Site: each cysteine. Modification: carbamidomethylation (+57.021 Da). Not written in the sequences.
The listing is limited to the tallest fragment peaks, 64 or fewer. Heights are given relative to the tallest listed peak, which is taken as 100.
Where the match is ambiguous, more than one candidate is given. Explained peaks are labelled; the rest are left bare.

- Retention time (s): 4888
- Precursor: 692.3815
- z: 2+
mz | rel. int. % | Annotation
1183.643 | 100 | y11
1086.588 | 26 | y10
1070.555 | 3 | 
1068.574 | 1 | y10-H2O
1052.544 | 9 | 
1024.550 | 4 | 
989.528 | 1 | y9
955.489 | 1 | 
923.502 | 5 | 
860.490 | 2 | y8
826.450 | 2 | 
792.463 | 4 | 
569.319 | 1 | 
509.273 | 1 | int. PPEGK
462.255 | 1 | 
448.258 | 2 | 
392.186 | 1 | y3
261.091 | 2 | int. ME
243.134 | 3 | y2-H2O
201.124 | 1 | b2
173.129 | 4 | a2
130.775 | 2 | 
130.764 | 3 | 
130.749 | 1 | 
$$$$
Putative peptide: SLPPEGKLGIMEL, probability 90%
Modifications: none | Chemical formula: C62H106N14O19S | Precursor error: +0.4 ppm | Bonds covered: 5 of 12 | From protein: Cytochrome c oxidase subunit 8A, mitochondrial (COX8A, P10176) | Location: 28-40 | Species: Homo sapiens | Precursor neutral mass: 1382.748 Da | Residues the ladder does not order: S1-L2, G6-I10, M11-L13

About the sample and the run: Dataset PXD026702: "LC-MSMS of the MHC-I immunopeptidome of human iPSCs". The sample derives from Homo sapiens. The study profiles MHC class I-presented peptides of human induced pluripotent stem cells to find pluripotency-associated peptides that could serve as shared tumor-specific antigens. Three iPSC lines were analysed either untreated or after interferon gamma treatment to raise MHC-I levels, each in two technical injections. Protease: none. Note that the instrument was Q Exactive HF.